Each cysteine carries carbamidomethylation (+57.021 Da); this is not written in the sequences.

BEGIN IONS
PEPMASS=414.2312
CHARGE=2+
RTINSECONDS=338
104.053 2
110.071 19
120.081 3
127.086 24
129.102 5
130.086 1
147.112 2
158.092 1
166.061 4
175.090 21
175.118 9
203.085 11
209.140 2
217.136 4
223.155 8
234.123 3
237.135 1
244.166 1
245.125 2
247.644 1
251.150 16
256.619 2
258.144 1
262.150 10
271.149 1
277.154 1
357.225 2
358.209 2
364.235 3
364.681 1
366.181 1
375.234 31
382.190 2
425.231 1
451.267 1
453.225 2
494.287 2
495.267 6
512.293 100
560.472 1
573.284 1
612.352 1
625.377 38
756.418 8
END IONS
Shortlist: {"AMIHLSR": "very strong"}
Modifications: none; Error: -0.6 ppm; Share of listed intensity explained: 83%; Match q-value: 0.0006
Annotated peaks:
| m/z | ion |
|---|---|
| 104.053 | immonium M |
| 110.071 | immonium H |
| 158.092 | y1-NH3 |
| 175.090 | a2 |
| 175.118 | y1 |
| 203.085 | b2 |
| 223.155 | int. IH-CO |
| 245.125 | y2-NH3 |
| 247.644 | y4-H2O++ |
| 251.150 | int. IH |
| 262.150 | y2 |
| 357.225 | y3-H2O |
| 358.209 | y3-NH3 |
| 364.235 | int. IHL |
| 375.234 | y3 |
| 382.190 | int. MIH |
| 425.231 | a4 |
| 451.267 | int. IHLS |
| 453.225 | b4 |
| 494.287 | y4-H2O |
| 495.267 | y4-NH3 |
| 512.293 | y4 |
| 625.377 | y5 |
| 756.418 | y6 |

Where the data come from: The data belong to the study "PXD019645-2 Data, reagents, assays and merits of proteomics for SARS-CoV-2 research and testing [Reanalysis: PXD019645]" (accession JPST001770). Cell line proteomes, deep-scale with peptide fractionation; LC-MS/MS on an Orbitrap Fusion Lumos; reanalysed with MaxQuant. Digestion enzyme: trypsin. Spectra from Orbitrap Fusion Lumos.